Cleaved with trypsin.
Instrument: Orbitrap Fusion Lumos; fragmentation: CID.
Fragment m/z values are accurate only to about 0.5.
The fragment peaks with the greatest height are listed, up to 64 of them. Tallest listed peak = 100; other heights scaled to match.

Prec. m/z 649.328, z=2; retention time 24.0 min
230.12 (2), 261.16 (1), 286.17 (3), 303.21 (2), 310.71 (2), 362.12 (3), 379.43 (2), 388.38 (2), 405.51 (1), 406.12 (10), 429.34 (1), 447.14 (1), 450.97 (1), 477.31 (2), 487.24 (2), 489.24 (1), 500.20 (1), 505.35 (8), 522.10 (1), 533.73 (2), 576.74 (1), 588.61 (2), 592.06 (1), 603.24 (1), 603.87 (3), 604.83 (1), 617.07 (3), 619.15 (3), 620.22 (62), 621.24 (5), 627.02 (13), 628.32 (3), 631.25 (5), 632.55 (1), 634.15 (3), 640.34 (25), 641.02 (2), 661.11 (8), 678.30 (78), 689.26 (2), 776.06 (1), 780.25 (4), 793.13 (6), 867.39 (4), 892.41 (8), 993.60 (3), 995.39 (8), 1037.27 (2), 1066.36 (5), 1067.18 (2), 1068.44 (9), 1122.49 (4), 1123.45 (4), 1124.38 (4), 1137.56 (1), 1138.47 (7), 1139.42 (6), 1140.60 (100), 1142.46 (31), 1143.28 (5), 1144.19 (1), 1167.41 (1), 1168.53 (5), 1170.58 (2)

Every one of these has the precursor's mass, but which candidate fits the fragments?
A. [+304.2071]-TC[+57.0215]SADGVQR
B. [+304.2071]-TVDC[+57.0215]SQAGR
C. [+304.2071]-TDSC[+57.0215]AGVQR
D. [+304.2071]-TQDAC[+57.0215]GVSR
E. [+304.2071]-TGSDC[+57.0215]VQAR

B fits best. Matching the b and y ions to the spectrum gives 7 for A, 13 for B, 7 for C, 4 for D and 4 for E.

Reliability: 0.99
What each peak is: y6 at 678.30, y7 at 793.13, y8 at 892.41, b1 at 406.12, b2 at 505.35, b3 at 620.22, b4 at 780.25, b5 at 867.39, b6 at 995.39, b7 at 1066.36, y3-NH3 at 286.17, y6-NH3 at 661.11, b2-H2O at 487.24, a2 at 477.31, prec-H2O++ at 640.34, b3 13C at 621.24, b7 13C at 1067.18